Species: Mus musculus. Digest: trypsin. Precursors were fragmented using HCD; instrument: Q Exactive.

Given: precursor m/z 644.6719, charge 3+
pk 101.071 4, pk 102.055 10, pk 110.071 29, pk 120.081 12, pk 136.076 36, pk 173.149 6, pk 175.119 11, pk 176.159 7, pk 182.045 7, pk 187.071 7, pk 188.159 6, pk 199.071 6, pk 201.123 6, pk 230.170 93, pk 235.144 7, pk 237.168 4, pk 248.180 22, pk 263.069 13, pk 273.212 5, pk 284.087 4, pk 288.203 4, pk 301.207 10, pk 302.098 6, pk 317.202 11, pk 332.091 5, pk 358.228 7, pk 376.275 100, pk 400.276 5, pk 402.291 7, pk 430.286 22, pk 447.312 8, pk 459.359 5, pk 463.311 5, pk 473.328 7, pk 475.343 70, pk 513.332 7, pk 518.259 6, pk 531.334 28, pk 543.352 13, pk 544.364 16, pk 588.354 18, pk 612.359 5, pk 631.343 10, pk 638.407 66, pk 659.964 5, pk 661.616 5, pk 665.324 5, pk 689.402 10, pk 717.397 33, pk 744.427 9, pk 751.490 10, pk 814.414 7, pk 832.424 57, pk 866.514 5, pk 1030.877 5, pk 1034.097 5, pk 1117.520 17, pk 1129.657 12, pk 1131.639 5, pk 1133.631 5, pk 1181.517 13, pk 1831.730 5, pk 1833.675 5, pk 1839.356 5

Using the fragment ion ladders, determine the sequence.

The neutral mass calculated from the precursor m/z 644.6719 and charge 3+ is 1930.994 Da.

The y-ion series, read from the C-terminus, with a start of 19.018 (water plus a proton):
y1 376.275: +357.257 = K(+229.16)
y2 475.343: +99.068 = V
y3 638.407: +163.064 = Y
y4 751.490: +113.083 = L/I
y5 866.514: +115.024 = D
Between the last y ion and the whole peptide (MH+): 1065.49 = an unassigned stretch

b ions, from the N-terminus, starting at a proton (1.007):
b1 317.202: +316.195 = S with the terminal +229.16
b2 430.286: +113.084 = L/I
b3 531.334: +101.048 = T
b4 588.354: +57.020 = G
b5 717.397: +129.043 = E
b6 832.424: +115.027 = D
b(n) 1181.517: +349.093 = an unassigned stretch

Joining the ladders at b 832.424 and y 866.514: 234.07 = a mass that would fit M(+15.99) + S

The steps fix (tmt)-SLTGED[234.07 Da]DLYVK(tmt), where a mass stands for residues that they leave open. Read L as L or I.

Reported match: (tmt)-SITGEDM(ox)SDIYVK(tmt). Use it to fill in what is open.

234.07: M(ox)S, 234.067 by calculation
Whole peptide: calculated 1930.996 Da, measured 1930.994.

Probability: 99%
Labelled peaks: 102.055 imm E; 136.076 imm Y; 187.071 int. GE; 230.170 cleaved tag; 263.069 int. DM(ox); 284.087 int. GED-18; 302.098 int. GED; 317.202 b1; 376.275 y1; 402.291 a2; 430.286 b2; 475.343 y2; 531.334 b3; 588.354 b4; 638.407 y3; 689.402 a5; 717.397 b5; 751.490 y4; 814.414 b6-18; 832.424 b6; 866.514 y5; 1117.520 b9-64; 1181.517 b9